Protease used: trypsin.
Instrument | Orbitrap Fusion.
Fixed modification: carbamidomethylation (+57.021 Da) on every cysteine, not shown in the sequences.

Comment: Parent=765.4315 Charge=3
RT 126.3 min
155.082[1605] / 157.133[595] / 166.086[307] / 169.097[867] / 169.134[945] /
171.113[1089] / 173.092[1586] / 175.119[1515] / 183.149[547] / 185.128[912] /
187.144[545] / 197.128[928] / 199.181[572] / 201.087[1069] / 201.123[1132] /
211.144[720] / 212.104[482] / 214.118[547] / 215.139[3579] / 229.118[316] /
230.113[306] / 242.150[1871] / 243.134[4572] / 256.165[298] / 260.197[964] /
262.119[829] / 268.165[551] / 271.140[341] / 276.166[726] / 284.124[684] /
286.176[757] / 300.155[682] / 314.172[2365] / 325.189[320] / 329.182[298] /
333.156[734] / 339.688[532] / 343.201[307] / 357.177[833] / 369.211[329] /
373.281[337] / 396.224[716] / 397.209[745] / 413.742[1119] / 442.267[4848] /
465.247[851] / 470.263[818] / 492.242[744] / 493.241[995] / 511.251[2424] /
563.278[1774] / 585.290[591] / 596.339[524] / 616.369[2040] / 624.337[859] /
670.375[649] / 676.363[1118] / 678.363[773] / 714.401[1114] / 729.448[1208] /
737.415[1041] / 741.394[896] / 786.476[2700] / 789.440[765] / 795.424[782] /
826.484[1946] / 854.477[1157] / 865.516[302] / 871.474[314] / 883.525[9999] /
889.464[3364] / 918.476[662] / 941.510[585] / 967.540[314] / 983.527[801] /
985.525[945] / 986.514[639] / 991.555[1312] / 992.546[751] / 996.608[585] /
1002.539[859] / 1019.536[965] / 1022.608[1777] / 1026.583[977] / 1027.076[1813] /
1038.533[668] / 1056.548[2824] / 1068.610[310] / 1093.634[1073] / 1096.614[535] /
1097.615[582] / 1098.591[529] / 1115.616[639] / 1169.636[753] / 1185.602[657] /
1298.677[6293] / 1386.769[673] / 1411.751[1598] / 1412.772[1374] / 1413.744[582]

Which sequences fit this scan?
* LEAMIRPATLSDLPGLGADILK, probability 0.99

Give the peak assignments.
{"155.08": "internal-PG", "169.10": "internal-PA", "171.11": "internal-GL", "173.09": "internal-AT", "183.15": "internal-LP-CO", "187.14": "y3++", "201.09": "internal-EA", "201.12": "internal-LS", "211.14": "internal-LP", "215.14": "a2", "229.12": "internal-DL", "242.15": "internal-LGA", "243.13": "b2", "260.20": "y2", "268.17": "internal-LPG", "286.18": "a3", "300.16": "internal-ADI", "314.17": "b3", "325.19": "internal-PGLG", "357.18": "internal-LGAD", "373.28": "y3", "396.22": "internal-PGLGA", "442.27": "y9++", "470.26": "internal-PATLS", "511.25": "internal-PGLGAD", "585.29": "internal-PATLSD", "616.37": "y6", "714.40": "b6", "729.45": "y7", "786.48": "y8", "865.52": "y9-H2O", "883.53": "y9", "983.53": "b9", "996.61": "y10", "1026.58": "y20++", "1093.63": "y11-H2O", "1096.61": "b10", "1097.62": "b10 13C", "1298.68": "b12", "1411.75": "b13"}
Further peaks fit a co-eluting peptide: FNAALTQISAMQTELLASETR [z=3] - y1 175.12, b2 262.12, y2 276.17, b3 333.16, y4 492.24, y5 563.28, y6 676.36, y9 1019.54